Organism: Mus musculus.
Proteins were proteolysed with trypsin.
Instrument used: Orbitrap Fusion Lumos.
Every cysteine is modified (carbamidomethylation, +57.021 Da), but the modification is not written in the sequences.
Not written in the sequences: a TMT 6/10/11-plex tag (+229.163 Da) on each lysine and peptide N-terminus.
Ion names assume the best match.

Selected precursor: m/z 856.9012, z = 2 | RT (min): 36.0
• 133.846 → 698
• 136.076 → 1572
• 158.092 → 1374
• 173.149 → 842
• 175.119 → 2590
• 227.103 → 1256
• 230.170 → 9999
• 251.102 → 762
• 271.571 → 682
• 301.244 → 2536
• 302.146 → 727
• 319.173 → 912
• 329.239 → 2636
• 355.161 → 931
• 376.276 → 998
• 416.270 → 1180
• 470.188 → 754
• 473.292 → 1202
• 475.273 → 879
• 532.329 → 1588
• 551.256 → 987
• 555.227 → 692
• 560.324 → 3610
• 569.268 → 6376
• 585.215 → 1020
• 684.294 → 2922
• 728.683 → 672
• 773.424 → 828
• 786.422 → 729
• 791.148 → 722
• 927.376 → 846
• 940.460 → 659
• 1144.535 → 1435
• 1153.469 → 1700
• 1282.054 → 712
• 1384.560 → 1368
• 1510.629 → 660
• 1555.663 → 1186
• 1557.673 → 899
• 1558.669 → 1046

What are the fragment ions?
{"230.17": "cleaved tag", "569.27": "y5", "560.32": "b4", "684.29": "y6", "329.24": "b1", "175.12": "y1", "301.24": "a1", "1153.47": "y10", "532.33": "a4", "136.08": "Y immonium", "1144.54": "b9", "158.09": "y1-NH3", "1384.56": "y13", "227.10": "internal PE", "473.29": "b3", "416.27": "b2", "585.22": "internal PEQDD", "551.26": "y5-H2O", "355.16": "internal PEQ", "319.17": "y3", "927.38": "y8", "251.10": "internal YS", "470.19": "internal PEQD", "786.42": "b6", "302.15": "y3-NH3"}

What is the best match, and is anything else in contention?
VSGSPEQDDYSSGR
Est. probability: 99%
Also possible: n/a

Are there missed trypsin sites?
None were missed.